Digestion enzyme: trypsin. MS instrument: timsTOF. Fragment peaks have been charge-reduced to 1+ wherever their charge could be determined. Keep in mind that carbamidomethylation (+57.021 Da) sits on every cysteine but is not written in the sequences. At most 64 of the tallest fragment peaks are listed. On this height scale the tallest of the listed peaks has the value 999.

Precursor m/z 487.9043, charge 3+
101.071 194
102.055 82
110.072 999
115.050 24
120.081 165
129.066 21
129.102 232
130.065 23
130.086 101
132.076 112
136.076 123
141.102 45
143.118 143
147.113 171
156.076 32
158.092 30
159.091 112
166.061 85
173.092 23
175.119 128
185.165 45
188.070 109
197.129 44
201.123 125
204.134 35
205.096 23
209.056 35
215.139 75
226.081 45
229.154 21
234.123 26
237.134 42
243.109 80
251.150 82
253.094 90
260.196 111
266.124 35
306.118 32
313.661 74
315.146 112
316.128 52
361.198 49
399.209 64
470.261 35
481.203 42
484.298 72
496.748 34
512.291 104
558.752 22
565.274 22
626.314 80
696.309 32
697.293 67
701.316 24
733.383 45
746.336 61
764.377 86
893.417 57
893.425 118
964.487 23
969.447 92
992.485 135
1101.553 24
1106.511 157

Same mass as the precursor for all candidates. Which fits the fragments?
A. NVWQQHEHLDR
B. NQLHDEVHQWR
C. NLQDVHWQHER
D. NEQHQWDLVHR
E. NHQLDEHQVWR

B, NQLHDEVHQWR. Count the b and y ions that match: 1 for A, 7 for B, 3 for C, 1 for D and 3 for E.

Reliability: 99%
Assignments:
110.07  immonium H
101.07  immonium Q
1106.51  y8
175.12  y1
159.09  immonium W
969.45  y7
102.06  immonium E
243.11  b2
626.31  y4
313.66  y4^2
361.20  y2
226.08  b2-NH3
481.20  int(HDEV)
158.09  y1-NH3